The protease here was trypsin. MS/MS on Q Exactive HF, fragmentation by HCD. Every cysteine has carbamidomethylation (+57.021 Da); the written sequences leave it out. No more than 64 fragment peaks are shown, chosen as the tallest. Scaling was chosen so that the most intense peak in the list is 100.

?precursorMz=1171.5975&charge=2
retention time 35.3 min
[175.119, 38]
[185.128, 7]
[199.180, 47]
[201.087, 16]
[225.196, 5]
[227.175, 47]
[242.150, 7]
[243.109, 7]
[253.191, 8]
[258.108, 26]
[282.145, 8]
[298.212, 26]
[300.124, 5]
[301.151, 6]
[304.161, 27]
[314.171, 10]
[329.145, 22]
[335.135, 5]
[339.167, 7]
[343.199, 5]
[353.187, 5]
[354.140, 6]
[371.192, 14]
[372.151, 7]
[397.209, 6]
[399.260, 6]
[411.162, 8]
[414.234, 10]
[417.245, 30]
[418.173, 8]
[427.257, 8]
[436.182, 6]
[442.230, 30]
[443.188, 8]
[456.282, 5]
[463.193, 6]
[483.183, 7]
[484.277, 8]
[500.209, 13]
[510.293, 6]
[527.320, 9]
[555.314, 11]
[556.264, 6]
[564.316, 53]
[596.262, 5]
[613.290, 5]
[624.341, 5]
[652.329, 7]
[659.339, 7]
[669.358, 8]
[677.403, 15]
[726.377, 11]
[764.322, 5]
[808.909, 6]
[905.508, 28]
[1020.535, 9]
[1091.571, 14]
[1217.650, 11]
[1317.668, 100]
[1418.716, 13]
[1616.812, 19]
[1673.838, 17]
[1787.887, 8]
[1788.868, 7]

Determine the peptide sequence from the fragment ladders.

The precursor, m/z 1171.5975 with charge state 2+, has neutral mass 2341.180 Da.

y ions, from the C-terminus, starting at water plus a proton (19.018):
y1 175.119: +156.101 = R
y2 304.161: +129.042 = E
y3 417.245: +113.084 = L/I
y4 564.316: +147.071 = F
y5 677.403: +113.087 = L/I
y 905.508: +228.105 = possibly D + L/I, or E + V, or M + P, or N + N
y 1020.535: +115.027 = D
y 1091.571: +71.036 = A
y 1317.668: +226.097 = possibly E + P
y 1418.716: +101.048 = T
y 1616.812: +198.096 = possibly P + T
y 1673.838: +57.026 = G
y 1787.887: +114.049 = N
Last y ion to whole peptide (MH+): 554.30 = unidentified residues

We read the b series from the N-terminus, starting from a proton (1.007):
b2 227.175: +226.168 = a mass that would fit L/I + L/I
b3 298.212: +71.037 = A
b4 427.257: +129.045 = E
b5 484.277: +57.020 = G
b6 555.314: +71.037 = A
b7 669.358: +114.044 = N
b8 726.377: +57.019 = G

Combined: (226.168 Da)AEGANG(198.096 Da)T(226.097 Da)AD(228.105 Da)LFLER. These steps give only the mass of each gap. L = Leu or Ile.

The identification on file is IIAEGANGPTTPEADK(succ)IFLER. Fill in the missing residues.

II accounts for the 226.168 gap (calc. 226.168).
PT accounts for the 198.096 gap (calc. 198.100).
PE accounts for the 226.097 gap (calc. 226.095).
K(succ) accounts for the 228.105 gap (calc. 228.111).
The peptide's calculated mass is 2341.180 Da.

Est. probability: 99%
Labelled peaks:
  1317.668 y10
  564.316 y4
  227.175 b2
  199.180 a2
  175.119 y1
  417.245 y3
  905.508 y6
  304.161 y2
  258.108 int(AEG)
  298.212 b3
  329.145 int(AEGA)
  1616.812 y13
  1673.838 y14
  201.087 int(AE)
  677.403 y5
  1091.571 y8
  371.192 int(IAEG)
  1418.716 y11
  555.314 b6
  726.377 b8
  314.171 int(IAE)
  1020.535 y7
  527.320 a6
  427.257 b4
  1787.887 y15
  669.358 b7
  484.277 b5
  659.339 y10^2
  243.109 int(GAN)
  185.128 int(IA)
  372.151 int(EGAN)
  652.329 b7-NH3
  397.209 int(PTTP)
  808.909 y13^2
  399.260 a4
  456.282 a5